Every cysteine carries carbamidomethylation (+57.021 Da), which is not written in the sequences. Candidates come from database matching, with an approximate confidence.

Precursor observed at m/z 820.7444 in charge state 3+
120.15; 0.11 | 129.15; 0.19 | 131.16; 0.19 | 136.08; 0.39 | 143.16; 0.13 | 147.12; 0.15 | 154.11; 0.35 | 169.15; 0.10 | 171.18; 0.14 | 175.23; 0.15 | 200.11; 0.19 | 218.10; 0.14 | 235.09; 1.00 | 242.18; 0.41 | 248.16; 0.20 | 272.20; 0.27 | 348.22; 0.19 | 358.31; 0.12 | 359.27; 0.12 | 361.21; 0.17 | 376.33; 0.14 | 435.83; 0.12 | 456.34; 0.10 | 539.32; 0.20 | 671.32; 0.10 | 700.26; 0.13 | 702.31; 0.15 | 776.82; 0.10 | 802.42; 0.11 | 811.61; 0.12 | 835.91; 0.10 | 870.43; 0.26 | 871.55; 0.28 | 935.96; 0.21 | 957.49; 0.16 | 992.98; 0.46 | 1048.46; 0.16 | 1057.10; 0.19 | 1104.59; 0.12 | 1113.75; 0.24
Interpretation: SM(ox)IQNEATRPLVFSPAYYQTK, probability 99%
PTMs: oxidation on M2 | Formula: C110H170N28O34S | Precursor error: -1.7 ppm | Matched intensity: 58% | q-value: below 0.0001 | Order not fixed by the main ion series: S1-M2, E6-V12, P15-Y17
Fragment matches: 120.15 [Imm-F]; 129.15 [y1-H2O]; 136.08 [Imm-Y]; 147.12 [y1]; 235.09 [b2]; 248.16 [y2]; 348.22 [b3]; 358.31 [y3-H2O]; 359.27 [y3-NH3]; 376.33 [y3]; 435.83 [y7^2]; 539.32 [y4]; 702.31 [y5 or b6-NH3]; 870.43 [y7]; 935.96 [y16^2]; 957.49 [y8]; 992.98 [y17^2]; 1057.10 [y18^2]; 1104.59 [y9]; 1113.75 [y19^2]

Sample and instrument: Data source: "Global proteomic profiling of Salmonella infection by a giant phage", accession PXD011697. The digesting enzyme was trypsin. Acquisition was done on Orbitrap Fusion Lumos. Fragment masses are of low resolution, good to about 0.5 m/z.